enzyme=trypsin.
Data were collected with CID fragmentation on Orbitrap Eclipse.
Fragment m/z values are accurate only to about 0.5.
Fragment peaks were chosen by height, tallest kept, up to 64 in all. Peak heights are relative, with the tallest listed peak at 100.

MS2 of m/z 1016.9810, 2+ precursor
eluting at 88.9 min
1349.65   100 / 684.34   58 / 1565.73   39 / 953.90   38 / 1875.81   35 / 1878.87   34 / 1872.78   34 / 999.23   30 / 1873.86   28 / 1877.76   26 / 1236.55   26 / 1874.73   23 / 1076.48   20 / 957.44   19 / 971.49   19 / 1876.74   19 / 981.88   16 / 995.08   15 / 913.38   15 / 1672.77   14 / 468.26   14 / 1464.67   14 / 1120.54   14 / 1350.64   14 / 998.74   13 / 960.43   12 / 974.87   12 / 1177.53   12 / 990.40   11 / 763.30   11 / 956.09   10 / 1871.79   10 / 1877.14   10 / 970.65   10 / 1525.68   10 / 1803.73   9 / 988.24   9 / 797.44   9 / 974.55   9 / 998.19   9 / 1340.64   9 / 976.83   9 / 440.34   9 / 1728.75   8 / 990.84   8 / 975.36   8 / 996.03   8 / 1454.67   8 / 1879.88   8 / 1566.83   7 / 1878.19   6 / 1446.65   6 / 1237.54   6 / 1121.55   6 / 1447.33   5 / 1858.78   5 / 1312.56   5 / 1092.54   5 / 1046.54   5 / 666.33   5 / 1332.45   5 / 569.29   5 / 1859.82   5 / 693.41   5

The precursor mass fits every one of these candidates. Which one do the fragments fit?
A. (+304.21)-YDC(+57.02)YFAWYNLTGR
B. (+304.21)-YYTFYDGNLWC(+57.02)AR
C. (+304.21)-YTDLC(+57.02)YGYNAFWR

C: (+304.21)-YTDLC(+57.02)YGYNAFWR. Ion matches (b and y): 3 for A, 3 for B and 19 for C.

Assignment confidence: 99%
Ions assigned: 693.41 y5+, 913.38 y7+, 1076.48 y8+, 1236.55 y9+, 1349.65 y10+, 1464.67 y11+, 1565.73 y12+, 468.26 b1+, 569.29 b2+, 684.34 b3+, 797.44 b4+, 957.44 b5+, 1120.54 b6+, 1177.53 b7+, 1340.64 b8+, 1454.67 b9+, 1525.68 b10+, 1672.77 b11+, 1858.78 b12+, 1332.45 y10-NH3+, 1446.65 y11-H2O+, 666.33 b3-H2O+, 440.34 a1+, 1092.54 a6+, 1312.56 a8+, 1121.55 b6+ isotope, 1237.54 y9+ isotope, 1350.64 y10+ isotope, 1566.83 y12+ isotope, 1859.82 b12+ isotope